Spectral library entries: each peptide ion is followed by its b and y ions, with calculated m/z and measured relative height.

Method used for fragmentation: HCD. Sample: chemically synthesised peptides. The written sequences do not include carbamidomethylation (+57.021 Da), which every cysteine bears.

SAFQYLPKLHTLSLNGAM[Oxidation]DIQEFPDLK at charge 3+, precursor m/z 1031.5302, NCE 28
147.113	26	y1
159.076	10	b2
260.197	42	y2
306.145	19	b3
375.224	10	y3
434.203	25	b4
472.277	100	y4
593.324	8	b10++
597.267	36	b5
619.345	38	y5
643.848	12	b11++
700.390	8	b12++
710.351	17	b6
743.906	11	b13++
748.388	17	y6
876.446	34	y7
903.951	8	y16++
954.475	13	y17++
989.530	21	y8
1023.004	28	y18++
1048.583	11	b9
1052.530	9	b19++
1104.557	20	y9
1143.594	9	y20++
1192.120	9	y21++
1251.593	15	y10
1379.651	17	y12

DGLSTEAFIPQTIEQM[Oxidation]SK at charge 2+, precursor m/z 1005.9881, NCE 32
147.113	1	y1
173.056	1	b2
234.145	3	y2
286.140	12	b3
373.172	5	b4
381.180	6	y3
474.219	2	b5
509.239	10	y4
539.266	3	y9++
595.808	1	y10++
603.262	5	b6
638.281	24	y5
669.342	1	y11++
674.299	12	b7
751.365	6	y6
769.382	1	y13++
821.368	13	b8
852.413	8	y7
863.422	1	y15++
934.452	3	b9
980.472	2	y8
1031.504	1	b10
1077.525	100	y9
1190.609	14	y10
1337.677	10	y11
1408.714	6	y12
1537.757	2	y13
1638.804	1	y14
1725.836	1	y15

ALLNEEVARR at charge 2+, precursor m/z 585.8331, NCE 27
175.119	100	y1
185.128	61	b2
298.213	22	b3
315.688	20	y5++
331.220	6	y2
380.209	7	y6++
402.257	6	y3
412.255	6	b4
437.230	31	y7++
493.773	65	y8++
498.777	5	b9++
501.326	35	y4
541.298	17	b5
550.315	19	y9++
630.368	34	y5
670.341	11	b6
759.411	11	y6
873.454	20	y7
986.538	16	y8
996.547	73	b9

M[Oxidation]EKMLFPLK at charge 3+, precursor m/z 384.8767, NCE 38
147.113	100	y1
179.128	19	y3++
260.197	72	y2
277.085	22	b2
357.250	84	y3
405.180	21	b3
504.318	13	y4
536.221	28	b4
649.305	7	b5

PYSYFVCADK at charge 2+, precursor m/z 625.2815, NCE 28
147.113	8	y1
261.123	46	b2
262.140	4	y2
333.177	6	y3
348.155	20	b3
493.208	25	y4
511.219	4	b4
576.755	2	y9++
592.276	15	y5
658.287	5	b5
739.344	25	y6
757.356	3	b6
902.408	20	y7
989.440	100	y8
1103.450	2	b9
1152.503	34	y9

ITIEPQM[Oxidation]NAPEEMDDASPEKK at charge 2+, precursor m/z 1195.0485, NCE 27
215.139	4	b2
275.208	6	y2
328.223	1	b3
457.266	9	b4
501.303	17	y4
588.335	4	y5
659.372	10	y6
682.377	3	b6
774.399	7	y7
854.364	4	y15++
889.426	2	y8
966.919	100	y17++
1014.492	12	b9
1020.467	4	y9
1031.441	13	y18++
1087.983	8	y19++
1138.506	4	y20++
1149.509	3	y10
1375.605	32	y12
1446.642	8	y13
1560.685	5	y14
1707.720	3	y15
1888.794	2	b17
1932.831	11	y17

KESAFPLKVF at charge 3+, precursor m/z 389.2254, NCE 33
166.086	64	y1
258.145	44	b2
265.155	15	y2
302.197	51	y5++
393.250	38	y3
416.214	100	b4
506.334	23	y4
563.282	19	b5
603.386	28	y5

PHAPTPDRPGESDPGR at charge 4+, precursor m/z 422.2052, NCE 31
165.100	12	y3++
175.119	20	y1
202.108	2	b4++
232.140	8	y2
235.119	50	b2
252.632	2	b5++
306.156	20	b3
329.193	100	y3
394.855	4	y11+++
403.209	2	b4
485.249	3	b9++
485.739	5	y9++
504.257	6	b5
531.252	5	y5
543.252	7	y10++
578.281	3	b11++
591.779	29	y11++
814.369	3	y8

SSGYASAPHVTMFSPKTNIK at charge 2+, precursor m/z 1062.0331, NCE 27
374.240	22	y3
466.193	12	b5
475.287	19	y4
624.262	28	b7
700.435	36	y6
701.879	11	y12++
750.406	42	y13++
785.924	16	y14++
787.467	31	y7
858.374	19	b9
864.959	15	y16++
932.438	13	b18++
934.536	11	y8
957.442	38	b10
975.001	28	y18++
988.980	23	b19++
1058.490	12	b11
1065.576	9	y9
1166.624	54	y10
1402.751	10	y12
1423.631	25	b14
1499.804	100	y13
1657.873	13	y15